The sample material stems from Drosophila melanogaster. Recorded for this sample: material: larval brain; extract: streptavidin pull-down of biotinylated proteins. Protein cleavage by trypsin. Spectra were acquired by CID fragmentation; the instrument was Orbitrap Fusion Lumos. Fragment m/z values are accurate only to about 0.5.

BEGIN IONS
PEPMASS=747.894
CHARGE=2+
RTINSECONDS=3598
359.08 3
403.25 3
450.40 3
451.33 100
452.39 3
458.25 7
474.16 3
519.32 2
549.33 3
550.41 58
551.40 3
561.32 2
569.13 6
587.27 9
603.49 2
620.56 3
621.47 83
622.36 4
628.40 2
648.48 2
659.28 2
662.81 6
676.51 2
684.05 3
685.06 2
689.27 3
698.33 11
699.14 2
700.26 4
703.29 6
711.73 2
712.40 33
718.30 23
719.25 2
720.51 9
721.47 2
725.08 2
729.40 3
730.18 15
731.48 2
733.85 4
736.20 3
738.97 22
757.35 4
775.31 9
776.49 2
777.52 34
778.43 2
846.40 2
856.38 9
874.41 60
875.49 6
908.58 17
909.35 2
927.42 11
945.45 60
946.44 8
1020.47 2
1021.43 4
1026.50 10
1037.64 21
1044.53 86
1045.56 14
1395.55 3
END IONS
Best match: DGDAVEMGVAVK(+304.21) (prob. 99%)
Molecular formula: C57[13C]7H108N14[15N]2O22S
Monoisotopic mass: 1493.7720 Da
Share of listed intensity explained: 83%
Bonds covered: 8 of 11
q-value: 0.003
Organism: Drosophila melanogaster
Observed mass: 1493.773 Da
Residues whose order the peaks leave open: D1-A4
Ion assignments:
359.08	b4
451.33	y1
452.39	y1 M+1
458.25	b5
550.41	y2
551.40	y2 M+1
587.27	b6
603.49	y3-H2O
621.47	y3
622.36	y3 M+1
700.26	b7-H2O
718.30	b7
719.25	b7 M+1
720.51	y4
721.47	y4 M+1
738.97	precursor-H2O++
757.35	b8-H2O
775.31	b8
776.49	b8 M+1
777.52	y5
778.43	y5 M+1
846.40	a9
856.38	b9-H2O
874.41	b9
875.49	b9 M+1
908.58	y6
927.42	b10-H2O
945.45	b10
946.44	b10 M+1
1026.50	b11-H2O
1037.64	y7
1044.53	b11
1045.56	b11 M+1